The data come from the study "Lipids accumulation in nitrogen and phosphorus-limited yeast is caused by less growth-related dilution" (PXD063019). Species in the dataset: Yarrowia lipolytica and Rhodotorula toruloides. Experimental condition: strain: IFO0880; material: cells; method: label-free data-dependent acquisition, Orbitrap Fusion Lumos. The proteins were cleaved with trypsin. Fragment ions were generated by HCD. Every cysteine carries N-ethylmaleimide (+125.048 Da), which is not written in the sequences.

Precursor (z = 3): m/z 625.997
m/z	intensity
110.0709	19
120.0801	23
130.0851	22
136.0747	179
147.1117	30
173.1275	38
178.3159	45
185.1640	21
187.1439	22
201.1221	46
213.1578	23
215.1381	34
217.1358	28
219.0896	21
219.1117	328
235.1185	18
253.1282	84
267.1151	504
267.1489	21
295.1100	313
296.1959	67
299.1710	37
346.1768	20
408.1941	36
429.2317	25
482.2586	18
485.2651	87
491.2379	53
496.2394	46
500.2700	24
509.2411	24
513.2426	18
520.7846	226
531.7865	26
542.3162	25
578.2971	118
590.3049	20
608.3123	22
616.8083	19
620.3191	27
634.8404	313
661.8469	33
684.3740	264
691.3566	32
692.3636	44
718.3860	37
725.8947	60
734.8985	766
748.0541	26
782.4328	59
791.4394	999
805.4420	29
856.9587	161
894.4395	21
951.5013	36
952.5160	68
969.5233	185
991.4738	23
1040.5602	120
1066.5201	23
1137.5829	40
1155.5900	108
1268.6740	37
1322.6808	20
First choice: YMITVIDAPGHRDFIK
Certainty: very high, 99%
Molecular formula: C86H134N22O23S
Calculated monoisotopic mass: 1874.9713 Da
Bonds covered: 9 of 15
Fragment matches:
mz,ion
110.0709,immonium H
120.0801,immonium F
130.0851,y1-NH3
136.0747,immonium Y
147.1117,y1
173.1275,TV-CO internal
185.1640,VI-CO internal
187.1439,IT-CO internal
201.1221,TV internal
213.1578,VI internal
215.1381,IT internal
267.1151,a2
295.1100,b2
346.1768,MIT internal
408.1941,b3
429.2317,TVID internal
485.2651,y8(2+)
509.2411,b4
520.7846,y9(2+)
578.2971,y10(2+)
590.3049,b5-H2O
608.3123,b5
620.3191,p-NH3(3+)
634.8404,y11(2+)
684.3740,y12(2+)
725.8947,y13-H2O(2+)
734.8985,y13(2+)
782.4328,y14-H2O(2+)
791.4394,y14(2+)
856.9587,y15(2+)
969.5233,y8
1040.5602,y9
1137.5829,y10-H2O
1155.5900,y10
1268.6740,y11